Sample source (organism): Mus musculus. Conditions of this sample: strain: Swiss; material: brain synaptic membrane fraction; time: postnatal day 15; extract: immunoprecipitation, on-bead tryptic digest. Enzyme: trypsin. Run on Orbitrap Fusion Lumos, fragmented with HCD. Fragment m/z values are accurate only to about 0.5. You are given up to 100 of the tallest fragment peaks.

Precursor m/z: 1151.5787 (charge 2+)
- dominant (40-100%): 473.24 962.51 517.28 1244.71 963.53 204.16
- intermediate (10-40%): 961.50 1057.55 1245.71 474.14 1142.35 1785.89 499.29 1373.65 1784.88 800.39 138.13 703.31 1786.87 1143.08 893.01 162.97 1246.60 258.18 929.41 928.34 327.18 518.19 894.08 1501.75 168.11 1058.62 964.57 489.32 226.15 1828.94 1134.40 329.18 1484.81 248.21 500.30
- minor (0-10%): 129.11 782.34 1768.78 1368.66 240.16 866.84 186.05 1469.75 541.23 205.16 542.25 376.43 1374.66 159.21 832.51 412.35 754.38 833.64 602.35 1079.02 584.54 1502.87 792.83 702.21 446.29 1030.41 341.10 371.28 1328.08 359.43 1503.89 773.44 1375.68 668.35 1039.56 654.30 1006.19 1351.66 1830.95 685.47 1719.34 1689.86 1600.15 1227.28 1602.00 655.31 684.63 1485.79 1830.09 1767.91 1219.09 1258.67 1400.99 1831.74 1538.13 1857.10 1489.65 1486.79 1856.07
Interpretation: KETSAPSVQEPTLTETEPQTK selected as M+1, 90%
Modified residues: none | Calculated monoisotopic mass: 2300.1384 Da | Bonds covered: 12 of 20
Peak identities:
ion	m/z
y1-H2O	129.11
b2-H2O	240.16
y2	248.21
b2	258.18
b3-H2O	341.10
b4	446.29
y4	473.24
y4 13C	474.14
a5	489.32
b5-H2O	499.29
b5	517.28
b5 13C	518.19
y5	602.35
y6	703.31
b8-H2O	782.34
b8	800.39
y7	832.51
y16(2+)	893.01
b9 or y17(2+)	928.34
b10-H2O	1039.56
b10	1057.55
b10 13C	1058.62
precursor-H2O(2+)	1142.35
y11	1244.71
y11 13C	1245.71
b13-NH3	1351.66
b13	1368.66
y12	1373.65
y12 13C	1374.66
b14	1469.75
y13	1501.75
y13 13C	1502.87
y16-NH3	1767.91
y16	1784.88
y16 13C	1785.89
b17	1828.94
b17 13C	1830.09